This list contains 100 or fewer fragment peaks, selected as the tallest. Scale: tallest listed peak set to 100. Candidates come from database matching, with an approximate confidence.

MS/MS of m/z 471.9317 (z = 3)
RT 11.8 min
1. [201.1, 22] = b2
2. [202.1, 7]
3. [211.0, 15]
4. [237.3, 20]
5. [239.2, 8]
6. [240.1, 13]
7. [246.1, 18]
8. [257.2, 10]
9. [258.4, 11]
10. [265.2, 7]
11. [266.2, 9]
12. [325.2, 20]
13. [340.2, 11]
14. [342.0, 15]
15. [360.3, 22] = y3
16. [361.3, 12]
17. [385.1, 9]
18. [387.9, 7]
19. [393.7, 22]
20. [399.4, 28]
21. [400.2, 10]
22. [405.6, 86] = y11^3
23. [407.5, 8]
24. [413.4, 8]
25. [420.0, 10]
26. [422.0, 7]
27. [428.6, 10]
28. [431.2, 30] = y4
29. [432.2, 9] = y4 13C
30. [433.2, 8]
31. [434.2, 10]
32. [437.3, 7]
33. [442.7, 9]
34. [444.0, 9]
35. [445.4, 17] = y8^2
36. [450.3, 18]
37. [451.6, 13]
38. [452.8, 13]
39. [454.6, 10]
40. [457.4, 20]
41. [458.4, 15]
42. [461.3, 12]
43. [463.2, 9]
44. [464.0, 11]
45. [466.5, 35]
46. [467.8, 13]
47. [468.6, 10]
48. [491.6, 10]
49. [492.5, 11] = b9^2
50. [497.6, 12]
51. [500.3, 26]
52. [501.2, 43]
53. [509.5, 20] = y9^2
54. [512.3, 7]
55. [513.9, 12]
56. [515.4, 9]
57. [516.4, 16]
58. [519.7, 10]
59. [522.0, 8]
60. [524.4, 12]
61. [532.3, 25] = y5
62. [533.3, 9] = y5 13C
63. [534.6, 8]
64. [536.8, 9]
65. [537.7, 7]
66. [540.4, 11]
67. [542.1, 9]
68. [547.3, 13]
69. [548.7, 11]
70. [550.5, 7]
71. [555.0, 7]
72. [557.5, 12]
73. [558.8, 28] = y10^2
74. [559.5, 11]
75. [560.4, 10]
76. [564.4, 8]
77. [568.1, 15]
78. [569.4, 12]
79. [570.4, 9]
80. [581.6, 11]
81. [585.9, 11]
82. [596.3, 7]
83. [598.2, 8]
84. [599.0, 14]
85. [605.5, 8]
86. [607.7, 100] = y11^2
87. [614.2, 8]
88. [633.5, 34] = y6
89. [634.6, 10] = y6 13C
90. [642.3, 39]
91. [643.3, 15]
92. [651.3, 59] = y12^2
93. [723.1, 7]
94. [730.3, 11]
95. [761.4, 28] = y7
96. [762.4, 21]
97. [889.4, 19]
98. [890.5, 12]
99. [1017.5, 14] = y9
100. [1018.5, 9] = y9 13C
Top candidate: ISPVQKQTTAGQR
Assignment confidence: secure, 99%
Molecular formula: C59H104N20O20
Monoisotopic mass: 1412.7736 Da
Precursor error: -0.2 ppm
Explained intensity: 34%
Protein match: Small ribosomal subunit protein uS5 (rps-2, P51403)
Species: Caenorhabditis elegans
Neutral mass: 1412.773 Da

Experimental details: The sample was obtained from Caenorhabditis elegans. Conditions of this sample: strain: N2; genotype: wild type; material: whole worms; time: young adult; extract: amyloid enrichment (water-recovered, NaCl-precipitated insoluble fraction). Enzyme: trypsin. Setup: Orbitrap Fusion Lumos, HCD. Fragments were measured at unit resolution, so match them within 0.5 m/z.